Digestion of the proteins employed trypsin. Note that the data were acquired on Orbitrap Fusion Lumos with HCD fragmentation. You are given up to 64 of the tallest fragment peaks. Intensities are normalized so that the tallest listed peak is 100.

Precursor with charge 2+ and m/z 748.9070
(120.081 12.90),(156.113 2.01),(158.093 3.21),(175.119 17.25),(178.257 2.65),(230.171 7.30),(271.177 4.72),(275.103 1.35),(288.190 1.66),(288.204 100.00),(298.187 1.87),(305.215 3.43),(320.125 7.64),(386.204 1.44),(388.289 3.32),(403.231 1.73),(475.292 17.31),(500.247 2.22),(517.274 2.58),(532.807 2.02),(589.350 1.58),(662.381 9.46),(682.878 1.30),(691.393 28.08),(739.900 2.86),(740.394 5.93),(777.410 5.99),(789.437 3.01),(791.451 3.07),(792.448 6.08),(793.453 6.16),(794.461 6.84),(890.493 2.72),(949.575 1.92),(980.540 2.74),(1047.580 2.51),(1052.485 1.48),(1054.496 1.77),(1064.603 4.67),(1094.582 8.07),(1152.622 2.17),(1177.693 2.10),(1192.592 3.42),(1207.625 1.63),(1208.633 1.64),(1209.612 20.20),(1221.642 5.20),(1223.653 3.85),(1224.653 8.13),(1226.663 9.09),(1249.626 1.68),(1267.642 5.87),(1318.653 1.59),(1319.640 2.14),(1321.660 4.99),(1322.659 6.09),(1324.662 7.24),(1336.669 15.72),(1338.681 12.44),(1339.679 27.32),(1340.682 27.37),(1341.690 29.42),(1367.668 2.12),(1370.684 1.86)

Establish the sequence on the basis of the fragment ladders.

The 2+ precursor ion, m/z 748.9070, has neutral mass 1495.799 Da.

y ladder, starting at 19.018 for water plus a proton, read from the C-terminus:
y1 175.119: +156.101 = R
y2 288.204: +113.085 = L/I
y3 403.231: +115.027 = D
y4 517.274: +114.043 = N
y5 949.575: +432.301 = K(+304.21)
y6 1064.603: +115.028 = D
y7 1177.693: +113.090 = L/I
Gap between the last y ion and the whole peptide (MH+): 319.11 = an unresolved gap

For the b series, read from the N-terminus and start from a proton (1.007):
b(n) 320.125: +319.118 = an unresolved gap
b(n) 980.540: +660.415 = an unresolved gap
b(n) 1094.582: +114.042 = N
b(n) 1209.612: +115.030 = D
Subtract the last b ion from the whole peptide (MH+, less water): 269.18 = possibly L/I + R

Reading, N- to C-terminus: {319.118}LDK[TMTpro]NDLR (unresolved stretches are given as masses). I and L are not distinguished.

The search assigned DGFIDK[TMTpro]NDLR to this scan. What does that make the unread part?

The gap of 319.118 is DGF, calculated 319.117.
Calculated mass 1495.796 Da; observed 1495.799 Da.

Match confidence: 99%
Peaks accounted for:
288.204  y2
691.393  y9++
1209.612  b8
475.292  y5++
175.119  y1
120.081  imm. F
662.381  int. DK[TMTpro]N
1094.582  b7
320.125  b3
777.410  int. DK[TMTpro]ND
740.394  precursor-NH3++
271.177  y2-NH3
1064.603  y6
305.215  tag ion
1192.592  b8-NH3
158.093  y1-NH3
739.900  precursor-H2O++
980.540  b6
517.274  y4
1047.580  y6-NH3
500.247  y4-NH3
1177.693  y7
532.807  y6++
949.575  y5
403.231  y3
589.350  y7++
386.204  y3-NH3
682.878  y9-NH3++